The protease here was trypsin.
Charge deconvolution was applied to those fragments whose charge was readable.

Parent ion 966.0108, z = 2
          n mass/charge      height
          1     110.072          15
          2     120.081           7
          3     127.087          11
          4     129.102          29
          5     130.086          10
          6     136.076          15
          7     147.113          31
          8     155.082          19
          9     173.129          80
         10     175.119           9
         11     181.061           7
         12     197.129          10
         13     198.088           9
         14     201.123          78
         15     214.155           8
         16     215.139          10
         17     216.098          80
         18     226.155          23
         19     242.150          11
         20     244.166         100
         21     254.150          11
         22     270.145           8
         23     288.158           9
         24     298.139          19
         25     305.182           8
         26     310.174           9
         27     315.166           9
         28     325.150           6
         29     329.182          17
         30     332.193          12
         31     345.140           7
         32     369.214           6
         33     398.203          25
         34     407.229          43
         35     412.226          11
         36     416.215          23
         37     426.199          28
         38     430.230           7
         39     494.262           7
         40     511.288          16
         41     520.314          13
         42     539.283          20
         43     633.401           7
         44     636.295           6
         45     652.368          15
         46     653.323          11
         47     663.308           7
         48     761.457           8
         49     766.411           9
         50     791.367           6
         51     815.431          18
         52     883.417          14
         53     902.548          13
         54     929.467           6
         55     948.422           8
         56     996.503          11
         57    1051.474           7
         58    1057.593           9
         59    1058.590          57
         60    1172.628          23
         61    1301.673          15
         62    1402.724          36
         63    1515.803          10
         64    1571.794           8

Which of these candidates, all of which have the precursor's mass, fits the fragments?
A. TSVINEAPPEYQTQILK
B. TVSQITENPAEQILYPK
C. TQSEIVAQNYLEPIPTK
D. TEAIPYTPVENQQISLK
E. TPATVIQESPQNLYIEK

It's B: TVSQITENPAEQILYPK. Totals of matched b and y ions: 2 for A, 14 for B, 1 for C, 3 for D and 2 for E.

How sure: confident, 99%
Identified fragments: 244.166 is y2; 173.129 is a2; 216.098 is int SQ; 201.123 is b2; 1058.590 is y9; 407.229 is y3; 1402.724 is y12; 147.113 is y1; 129.102 is y1-H2O; 426.199 is int PAEQ; 398.203 is b4-H2O; 226.155 is y2-H2O; 416.215 is b4; 1172.628 is y10; 539.283 is int PAEQI; 298.139 is int PAE; 329.182 is int SQI; 511.288 is b5-H2O; 1301.673 is y11; 652.368 is int PAEQIL; 136.076 is immonium Y; 520.314 is y4; 242.150 is int QI; 130.086 is y1-NH3; 1515.803 is y13; 197.129 is int IT-H2O; 215.139 is int IT; 288.158 is b3; 315.166 is int VSQ; 198.088 is int SQ-H2O; 761.457 is y6; 270.145 is b3-H2O; 214.155 is int QI-CO; 430.230 is int SQIT; 345.140 is int TEN; 633.401 is y5